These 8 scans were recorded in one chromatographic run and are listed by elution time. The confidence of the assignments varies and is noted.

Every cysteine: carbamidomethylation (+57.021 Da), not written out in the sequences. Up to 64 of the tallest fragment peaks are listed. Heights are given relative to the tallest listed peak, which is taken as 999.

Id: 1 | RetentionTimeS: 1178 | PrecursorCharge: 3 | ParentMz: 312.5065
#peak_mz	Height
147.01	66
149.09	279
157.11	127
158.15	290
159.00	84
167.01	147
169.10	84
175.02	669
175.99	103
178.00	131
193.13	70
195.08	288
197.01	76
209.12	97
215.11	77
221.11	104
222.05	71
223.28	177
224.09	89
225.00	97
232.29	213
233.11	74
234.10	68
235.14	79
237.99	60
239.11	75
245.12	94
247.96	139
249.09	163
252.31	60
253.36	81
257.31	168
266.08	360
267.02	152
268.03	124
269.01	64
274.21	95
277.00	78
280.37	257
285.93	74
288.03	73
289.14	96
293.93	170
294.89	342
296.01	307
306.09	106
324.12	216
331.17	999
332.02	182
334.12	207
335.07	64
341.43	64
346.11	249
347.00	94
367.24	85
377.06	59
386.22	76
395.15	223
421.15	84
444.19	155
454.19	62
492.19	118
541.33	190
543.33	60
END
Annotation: {"y3": 331.17, "y1": 175.02, "b3": 266.08, "b4": 395.15, "y5": 541.33, "y4": 444.19, "y1-H2O": 157.11, "b5": 492.19, "y2": 274.21}
Call: AGHEPLGVR (prob. 95%)
Elemental formula: C40H66N14O12
Error: -0.8 ppm

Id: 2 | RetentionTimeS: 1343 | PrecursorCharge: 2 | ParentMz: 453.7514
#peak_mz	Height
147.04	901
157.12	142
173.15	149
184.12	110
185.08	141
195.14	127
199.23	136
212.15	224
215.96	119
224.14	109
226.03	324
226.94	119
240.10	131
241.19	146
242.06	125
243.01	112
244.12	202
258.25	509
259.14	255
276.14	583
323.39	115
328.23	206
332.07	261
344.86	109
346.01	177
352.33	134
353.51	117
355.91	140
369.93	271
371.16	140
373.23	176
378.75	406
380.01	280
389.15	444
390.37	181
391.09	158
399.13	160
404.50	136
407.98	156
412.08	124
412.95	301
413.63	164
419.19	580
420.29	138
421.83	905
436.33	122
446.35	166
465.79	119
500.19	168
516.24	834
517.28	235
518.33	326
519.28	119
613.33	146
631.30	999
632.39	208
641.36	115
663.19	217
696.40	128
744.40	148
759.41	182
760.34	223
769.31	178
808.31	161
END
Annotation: {"y5": 631.30, "y1": 147.04, "y2": 276.14, "y3 or b3": 389.15, "y4": 518.33, "b6": 760.34, "y5 M+1": 632.39, "y6": 759.41, "b4-H2O or y4-H2O": 500.19, "b5-H2O or y5-H2O": 613.33, "y4 M+1": 519.28}
Call: M[Oxidation]KLELEK (prob. 60%) / M[Oxidation]KELLEK (prob. 20%)

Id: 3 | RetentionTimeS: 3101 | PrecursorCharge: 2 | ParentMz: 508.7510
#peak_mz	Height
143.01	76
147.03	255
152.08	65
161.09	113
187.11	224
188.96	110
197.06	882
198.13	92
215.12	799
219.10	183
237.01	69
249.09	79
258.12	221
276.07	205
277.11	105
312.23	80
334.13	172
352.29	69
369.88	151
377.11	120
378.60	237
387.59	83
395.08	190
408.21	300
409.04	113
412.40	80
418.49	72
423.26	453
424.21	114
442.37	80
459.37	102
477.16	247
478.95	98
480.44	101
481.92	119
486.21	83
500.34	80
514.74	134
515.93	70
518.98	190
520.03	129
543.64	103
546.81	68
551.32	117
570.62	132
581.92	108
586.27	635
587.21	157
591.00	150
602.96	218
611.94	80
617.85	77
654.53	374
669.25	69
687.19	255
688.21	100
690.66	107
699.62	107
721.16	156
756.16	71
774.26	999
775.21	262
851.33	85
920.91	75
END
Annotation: no ion series assigned
Call: no reliable match

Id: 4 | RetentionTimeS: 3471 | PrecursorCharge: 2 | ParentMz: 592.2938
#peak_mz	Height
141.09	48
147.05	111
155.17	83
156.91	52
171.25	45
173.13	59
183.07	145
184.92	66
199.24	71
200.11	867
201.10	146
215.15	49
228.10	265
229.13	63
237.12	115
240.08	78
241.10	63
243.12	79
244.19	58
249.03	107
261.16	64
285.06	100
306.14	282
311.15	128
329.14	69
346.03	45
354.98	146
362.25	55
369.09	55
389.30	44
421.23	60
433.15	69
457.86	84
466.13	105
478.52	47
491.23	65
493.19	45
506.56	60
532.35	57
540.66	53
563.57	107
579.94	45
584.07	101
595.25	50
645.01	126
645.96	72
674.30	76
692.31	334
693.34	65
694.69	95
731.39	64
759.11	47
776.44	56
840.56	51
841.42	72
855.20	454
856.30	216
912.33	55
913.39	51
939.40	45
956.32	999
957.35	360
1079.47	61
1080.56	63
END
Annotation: {"y8": 956.32, "a2": 200.11, "y7": 855.20, "y8 M+1": 957.35, "y6": 692.31, "y2": 306.14, "b2": 228.10, "y7 M+1": 856.30, "b3-H2O": 311.15, "prec-NH3²⁺": 584.07, "y6-H2O": 674.30, "b3": 329.14, "y6 M+1": 693.34, "y3": 421.23, "y8-NH3": 939.40}
Call: NITYGTIDMR (prob. 80%)

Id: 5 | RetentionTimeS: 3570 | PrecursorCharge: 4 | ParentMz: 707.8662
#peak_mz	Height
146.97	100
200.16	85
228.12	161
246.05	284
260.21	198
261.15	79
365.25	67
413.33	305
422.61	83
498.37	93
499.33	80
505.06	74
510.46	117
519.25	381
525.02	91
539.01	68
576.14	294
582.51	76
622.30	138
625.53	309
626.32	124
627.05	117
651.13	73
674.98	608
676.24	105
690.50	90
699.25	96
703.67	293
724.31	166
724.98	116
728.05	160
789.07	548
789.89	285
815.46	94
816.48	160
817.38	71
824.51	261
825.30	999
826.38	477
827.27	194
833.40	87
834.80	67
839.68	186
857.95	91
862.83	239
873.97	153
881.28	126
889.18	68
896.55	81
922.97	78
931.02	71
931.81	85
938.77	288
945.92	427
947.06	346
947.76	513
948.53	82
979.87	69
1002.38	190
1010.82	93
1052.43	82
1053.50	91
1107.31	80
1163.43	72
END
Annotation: no ion series assigned
Call: no reliable match

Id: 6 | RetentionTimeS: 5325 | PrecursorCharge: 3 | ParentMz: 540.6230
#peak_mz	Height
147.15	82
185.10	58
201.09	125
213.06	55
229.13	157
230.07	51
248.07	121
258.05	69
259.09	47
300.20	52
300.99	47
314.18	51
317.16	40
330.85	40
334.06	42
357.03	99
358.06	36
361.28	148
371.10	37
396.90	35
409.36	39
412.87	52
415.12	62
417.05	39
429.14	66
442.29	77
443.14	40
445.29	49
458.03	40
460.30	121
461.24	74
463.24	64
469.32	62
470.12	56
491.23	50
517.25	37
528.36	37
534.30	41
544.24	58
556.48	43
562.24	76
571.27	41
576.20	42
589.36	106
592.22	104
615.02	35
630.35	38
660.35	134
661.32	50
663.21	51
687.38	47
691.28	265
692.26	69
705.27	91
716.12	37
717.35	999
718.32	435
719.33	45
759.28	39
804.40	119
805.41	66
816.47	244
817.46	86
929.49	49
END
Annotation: no ion series assigned
Call: unidentified

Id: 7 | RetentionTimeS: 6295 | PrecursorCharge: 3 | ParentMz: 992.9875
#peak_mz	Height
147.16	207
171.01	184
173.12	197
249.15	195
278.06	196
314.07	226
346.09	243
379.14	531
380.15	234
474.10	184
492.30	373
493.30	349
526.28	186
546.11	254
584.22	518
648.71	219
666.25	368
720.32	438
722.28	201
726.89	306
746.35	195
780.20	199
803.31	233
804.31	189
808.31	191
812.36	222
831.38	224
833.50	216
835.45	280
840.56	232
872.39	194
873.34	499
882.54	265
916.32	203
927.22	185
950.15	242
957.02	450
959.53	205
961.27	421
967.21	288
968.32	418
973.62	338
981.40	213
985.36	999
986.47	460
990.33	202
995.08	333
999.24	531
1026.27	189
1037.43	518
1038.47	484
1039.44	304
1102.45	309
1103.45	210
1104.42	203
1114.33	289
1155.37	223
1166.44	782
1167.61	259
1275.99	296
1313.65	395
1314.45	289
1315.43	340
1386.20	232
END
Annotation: no ion series assigned
Call: unknown

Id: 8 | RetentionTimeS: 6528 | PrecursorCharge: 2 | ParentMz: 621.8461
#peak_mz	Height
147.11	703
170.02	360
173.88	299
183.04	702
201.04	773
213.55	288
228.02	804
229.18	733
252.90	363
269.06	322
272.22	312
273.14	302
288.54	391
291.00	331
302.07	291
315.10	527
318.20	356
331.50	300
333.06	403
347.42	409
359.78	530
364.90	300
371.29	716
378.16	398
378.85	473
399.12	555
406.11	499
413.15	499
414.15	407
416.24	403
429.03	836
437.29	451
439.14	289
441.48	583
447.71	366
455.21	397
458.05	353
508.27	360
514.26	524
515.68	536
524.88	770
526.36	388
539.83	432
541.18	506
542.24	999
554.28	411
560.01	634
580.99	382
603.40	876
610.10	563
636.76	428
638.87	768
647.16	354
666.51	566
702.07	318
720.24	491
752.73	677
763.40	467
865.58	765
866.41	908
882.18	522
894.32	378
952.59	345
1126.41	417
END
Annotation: no ion series assigned
Call: no reliable match

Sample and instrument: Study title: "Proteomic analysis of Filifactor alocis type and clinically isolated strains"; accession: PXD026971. Biological source: Filifactor alocis. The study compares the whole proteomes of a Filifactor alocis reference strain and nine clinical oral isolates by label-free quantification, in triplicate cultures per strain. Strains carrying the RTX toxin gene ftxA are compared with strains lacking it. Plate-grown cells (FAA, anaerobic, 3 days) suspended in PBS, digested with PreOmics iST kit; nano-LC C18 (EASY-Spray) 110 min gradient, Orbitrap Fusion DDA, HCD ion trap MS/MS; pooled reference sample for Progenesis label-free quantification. Recorded for this sample: material: cells; medium: fastidious anaerobe agar; time: 3 days; extract: tryptic digest (PreOmics iST). Digestion was done with trypsin. Tandem mass spectra were obtained on Orbitrap Fusion by means of HCD fragmentation. Fragments were measured at unit resolution, so match them within 0.5 m/z.